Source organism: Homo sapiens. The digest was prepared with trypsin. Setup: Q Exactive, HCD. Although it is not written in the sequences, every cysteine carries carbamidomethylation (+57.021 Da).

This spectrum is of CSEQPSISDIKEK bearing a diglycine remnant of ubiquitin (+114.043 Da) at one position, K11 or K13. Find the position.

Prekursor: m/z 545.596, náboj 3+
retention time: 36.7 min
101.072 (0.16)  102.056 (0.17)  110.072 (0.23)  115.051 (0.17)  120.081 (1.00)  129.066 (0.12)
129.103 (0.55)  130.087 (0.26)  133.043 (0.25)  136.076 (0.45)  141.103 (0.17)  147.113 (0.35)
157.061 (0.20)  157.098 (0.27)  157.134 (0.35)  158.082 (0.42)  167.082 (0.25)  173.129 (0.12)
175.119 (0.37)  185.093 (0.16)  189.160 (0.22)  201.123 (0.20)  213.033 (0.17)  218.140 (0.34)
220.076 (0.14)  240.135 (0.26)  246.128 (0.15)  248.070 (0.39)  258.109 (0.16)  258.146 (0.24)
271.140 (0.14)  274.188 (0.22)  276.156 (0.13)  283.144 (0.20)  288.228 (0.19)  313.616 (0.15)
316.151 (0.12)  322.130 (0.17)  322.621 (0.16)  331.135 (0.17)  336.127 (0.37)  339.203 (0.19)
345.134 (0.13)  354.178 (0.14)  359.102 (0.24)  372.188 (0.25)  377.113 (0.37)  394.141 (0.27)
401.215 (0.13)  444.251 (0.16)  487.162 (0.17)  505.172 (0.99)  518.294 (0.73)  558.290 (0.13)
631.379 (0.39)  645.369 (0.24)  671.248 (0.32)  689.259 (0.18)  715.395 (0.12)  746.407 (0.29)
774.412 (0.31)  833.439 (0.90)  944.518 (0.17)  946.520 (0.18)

Ion(s) y1 at 147.113 and y2 at 276.156: match for K11, no match for K13. The modification is located at K11, i.e. CSEQPSISDIK[GG]EK.

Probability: 99%
Annotated peaks:
505.172,b4
833.439,y6
518.294,y3
129.103,y1-H2O
631.379,y4
248.070,b2
377.113,b3
147.113,y1
671.248,b6-H2O
746.407,y5
130.087,y1-NH3
133.043,a1
359.102,b3-H2O
258.146,y2-H2O
946.520,y7
689.259,b6
487.162,b4-H2O
102.056,Imm-E
101.072,Imm-Q
220.076,a2
558.290,internal-SDIK[GG]
276.156,y2
316.151,internal-ISD